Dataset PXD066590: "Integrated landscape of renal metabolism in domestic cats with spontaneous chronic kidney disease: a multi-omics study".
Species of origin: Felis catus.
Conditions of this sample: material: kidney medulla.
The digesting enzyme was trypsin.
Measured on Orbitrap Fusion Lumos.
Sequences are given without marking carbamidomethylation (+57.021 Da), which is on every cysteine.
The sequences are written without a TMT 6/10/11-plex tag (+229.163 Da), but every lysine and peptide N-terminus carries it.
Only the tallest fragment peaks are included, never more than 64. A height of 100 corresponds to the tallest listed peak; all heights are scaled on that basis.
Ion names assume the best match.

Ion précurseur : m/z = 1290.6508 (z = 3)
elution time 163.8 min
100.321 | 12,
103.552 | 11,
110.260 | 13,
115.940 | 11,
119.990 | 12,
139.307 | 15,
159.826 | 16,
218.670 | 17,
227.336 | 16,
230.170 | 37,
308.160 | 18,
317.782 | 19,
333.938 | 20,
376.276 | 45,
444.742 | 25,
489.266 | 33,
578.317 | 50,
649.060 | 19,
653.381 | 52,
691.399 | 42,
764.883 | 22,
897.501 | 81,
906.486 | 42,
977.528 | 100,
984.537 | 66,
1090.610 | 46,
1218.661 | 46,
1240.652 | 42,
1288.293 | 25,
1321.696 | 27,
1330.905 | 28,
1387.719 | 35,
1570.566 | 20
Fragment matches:
977.528  b7
897.501  y6
984.537  y7
653.381  y4
578.317  b3
1090.610  b8
1218.661  b9
376.276  y1
691.399  b4
906.486  b6
1240.652  y10
230.170  cleaved tag
1387.719  y11
Plausible peptides:
  ANYLSQALQAGTVWVNCYDVFGAQSPFGGYK	0.90
Modifications: only the fixed ones
Monoisotopic mass: 3868.9289 Da
Mass error: +0.4 ppm
Backbone bonds with an ion: 12 of 30
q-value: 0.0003
Species: Felis catus
Measured neutral mass: 3868.931 Da
Order not fixed by the main ion series: A1-Y3, S5-Q6, A10-V20, G22-Q24, P26-F27, G28-Y30